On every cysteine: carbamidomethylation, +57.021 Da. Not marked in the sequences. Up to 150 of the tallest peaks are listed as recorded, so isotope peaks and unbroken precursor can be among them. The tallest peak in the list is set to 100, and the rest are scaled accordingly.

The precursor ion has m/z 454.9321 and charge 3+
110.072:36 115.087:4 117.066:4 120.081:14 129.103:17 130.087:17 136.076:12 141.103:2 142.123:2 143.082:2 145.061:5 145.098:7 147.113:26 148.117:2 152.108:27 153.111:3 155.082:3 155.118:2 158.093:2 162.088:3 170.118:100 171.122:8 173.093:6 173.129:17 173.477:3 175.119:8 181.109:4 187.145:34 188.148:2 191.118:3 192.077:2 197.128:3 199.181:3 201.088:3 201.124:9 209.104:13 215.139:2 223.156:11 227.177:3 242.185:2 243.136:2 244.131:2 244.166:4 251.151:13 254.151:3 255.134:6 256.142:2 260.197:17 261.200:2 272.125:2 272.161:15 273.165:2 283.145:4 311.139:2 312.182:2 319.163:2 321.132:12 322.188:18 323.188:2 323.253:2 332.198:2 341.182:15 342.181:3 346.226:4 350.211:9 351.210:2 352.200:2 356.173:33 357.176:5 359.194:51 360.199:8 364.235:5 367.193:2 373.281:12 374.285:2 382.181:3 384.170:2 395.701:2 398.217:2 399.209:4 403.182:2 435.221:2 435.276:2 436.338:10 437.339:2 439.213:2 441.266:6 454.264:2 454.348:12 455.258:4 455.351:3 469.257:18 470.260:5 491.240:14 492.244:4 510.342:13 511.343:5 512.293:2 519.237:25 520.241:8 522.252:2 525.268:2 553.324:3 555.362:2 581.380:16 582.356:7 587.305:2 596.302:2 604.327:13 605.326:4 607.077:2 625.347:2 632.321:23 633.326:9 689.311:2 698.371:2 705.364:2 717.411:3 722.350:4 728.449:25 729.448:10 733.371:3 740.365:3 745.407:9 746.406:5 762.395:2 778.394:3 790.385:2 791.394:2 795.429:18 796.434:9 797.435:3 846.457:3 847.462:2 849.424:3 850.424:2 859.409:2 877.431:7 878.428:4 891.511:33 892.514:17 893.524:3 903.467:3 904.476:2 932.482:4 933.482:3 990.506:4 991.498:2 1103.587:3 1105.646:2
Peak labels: immonium H (110.072) | immonium F (120.081) | y(1)-H2O (129.103) | y(1)-NH3 (130.087) | immonium Y (136.076) | y(1) (147.113) | y(1) isotope (148.117) | a(2) (173.129) | y(3)^2+ (187.145) | b(2) (201.124) | y(2)-H2O (242.185) | y(2) (260.197) | y(2) isotope (261.200) | internal AHI (322.188) | internal AHI isotope (323.188) | internal SGK[hydroxyisobutyryl]-H2O (341.182) | internal FAH (356.173) | internal FAH isotope (357.176) | internal SGK[hydroxyisobutyryl] (359.194) | internal SGK[hydroxyisobutyryl] isotope (360.199) | internal HII (364.235) | y(3) (373.281) | y(3) isotope (374.285) | internal FAHI (469.257) | internal FAHI isotope (470.260) | y(4) (510.342) | y(4) isotope (511.343) | internal YFAH (519.237) | internal YFAH isotope (520.241) | internal K[hydroxyisobutyryl]YF (525.268) | y(8)^2+ (553.324) | y(5) (581.380) | y(10)^2+ (625.347) | y(6) (728.449) | y(6) isotope (729.448) | y(7) (891.511) | y(7) isotope (892.514) | y(7) 2nd isotope (893.524) | b(8) (990.506) | b(9) (1103.587) | y(8) (1105.646)
Possible peptides:
  ISGK[hydroxyisobutyryl]YFAHIIK	probable
Elemental formula: C66H103N15O16 | Error: +2.7 ppm | Explained intensity: 48% | Bond coverage: 10 of 10 | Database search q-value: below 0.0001 | Taxon: Mus musculus | Observed mass: 1361.774 Da

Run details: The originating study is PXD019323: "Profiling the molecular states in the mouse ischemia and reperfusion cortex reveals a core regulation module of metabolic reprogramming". Sample: Mus musculus. The proteins were cleaved with trypsin. MS/MS on Q Exactive Plus, fragmentation by HCD.